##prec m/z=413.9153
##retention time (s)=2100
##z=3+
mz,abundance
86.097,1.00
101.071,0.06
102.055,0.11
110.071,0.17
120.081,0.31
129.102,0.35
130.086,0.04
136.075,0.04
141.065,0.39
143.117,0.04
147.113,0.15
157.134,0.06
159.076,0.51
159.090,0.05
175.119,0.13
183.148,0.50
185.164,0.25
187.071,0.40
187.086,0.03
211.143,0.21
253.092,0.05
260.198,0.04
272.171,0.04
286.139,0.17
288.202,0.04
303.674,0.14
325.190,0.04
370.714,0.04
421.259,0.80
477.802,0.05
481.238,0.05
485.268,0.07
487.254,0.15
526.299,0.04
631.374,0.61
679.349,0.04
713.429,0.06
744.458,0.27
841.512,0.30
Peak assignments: y1 (147.113); y6 (631.374); y7 (744.458); y8 (841.512); y8^2 (421.259); y9^2 (477.802); b2 (187.071); b3 (286.139); y1-18 (129.102); y1-17 (130.086); a2 (159.076); int(LP-28) (183.148); int(LP) (211.143); Imm-L/I (86.097); Imm-E (102.055)
Best candidate: GEVLPIGGLKEK
Certainty: very strong
Chemical formula: C56H98N14O17
Calculated monoisotopic mass: 1238.7234 Da
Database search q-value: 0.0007
Observed mass: 1238.724 Da

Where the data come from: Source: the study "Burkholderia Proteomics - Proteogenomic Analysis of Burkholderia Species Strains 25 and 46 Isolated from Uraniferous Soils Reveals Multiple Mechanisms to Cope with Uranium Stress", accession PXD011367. Sample origin: Burkholderia sp. H5.7(2011). Recorded for this sample: strain: SRS-46; genome: SAMN08567954; material: cells; treatment: uranyl nitrate; dose: 1000 µM uranium; time: 1 day; medium: 4 M medium with 0.04% yeast extract. Proteins were proteolysed with trypsin. MS used: Q Exactive.